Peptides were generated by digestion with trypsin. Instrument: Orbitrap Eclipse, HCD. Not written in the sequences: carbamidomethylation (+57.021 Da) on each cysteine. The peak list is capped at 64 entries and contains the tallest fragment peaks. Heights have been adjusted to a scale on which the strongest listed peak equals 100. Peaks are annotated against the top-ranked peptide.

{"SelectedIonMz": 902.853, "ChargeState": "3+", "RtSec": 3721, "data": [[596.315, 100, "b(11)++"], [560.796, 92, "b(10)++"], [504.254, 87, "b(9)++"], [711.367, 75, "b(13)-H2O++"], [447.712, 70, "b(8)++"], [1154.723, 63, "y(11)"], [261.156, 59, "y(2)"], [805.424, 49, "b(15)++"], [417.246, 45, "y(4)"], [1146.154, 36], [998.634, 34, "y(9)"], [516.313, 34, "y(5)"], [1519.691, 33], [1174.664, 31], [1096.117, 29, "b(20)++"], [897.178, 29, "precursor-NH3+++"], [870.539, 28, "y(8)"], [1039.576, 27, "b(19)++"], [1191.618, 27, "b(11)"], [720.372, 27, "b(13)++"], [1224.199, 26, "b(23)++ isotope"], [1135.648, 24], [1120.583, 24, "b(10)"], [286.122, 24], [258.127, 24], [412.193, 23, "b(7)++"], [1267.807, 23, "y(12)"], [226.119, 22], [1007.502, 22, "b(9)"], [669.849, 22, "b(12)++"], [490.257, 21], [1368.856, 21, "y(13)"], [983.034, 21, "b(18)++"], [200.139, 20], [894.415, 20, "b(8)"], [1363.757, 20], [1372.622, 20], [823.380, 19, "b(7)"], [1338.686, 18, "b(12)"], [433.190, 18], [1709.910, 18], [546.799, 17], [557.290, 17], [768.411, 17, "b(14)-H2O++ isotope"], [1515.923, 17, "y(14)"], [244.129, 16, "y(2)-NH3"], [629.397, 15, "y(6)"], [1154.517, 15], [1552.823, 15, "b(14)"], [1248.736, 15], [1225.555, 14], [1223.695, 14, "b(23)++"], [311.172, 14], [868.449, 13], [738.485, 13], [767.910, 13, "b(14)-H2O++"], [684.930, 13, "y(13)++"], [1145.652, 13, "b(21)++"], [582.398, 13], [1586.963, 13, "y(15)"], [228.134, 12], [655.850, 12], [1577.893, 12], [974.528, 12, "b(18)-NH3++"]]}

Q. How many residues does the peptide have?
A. It has 25 residues.

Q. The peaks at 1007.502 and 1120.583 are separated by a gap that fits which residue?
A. The spacing of 113.081 matches leucine or isoleucine (L/I), whose residue mass is 113.084.

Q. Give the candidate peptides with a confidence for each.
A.
1) NGQTREHALLAFTLGVKQLIVGVNK (0.99)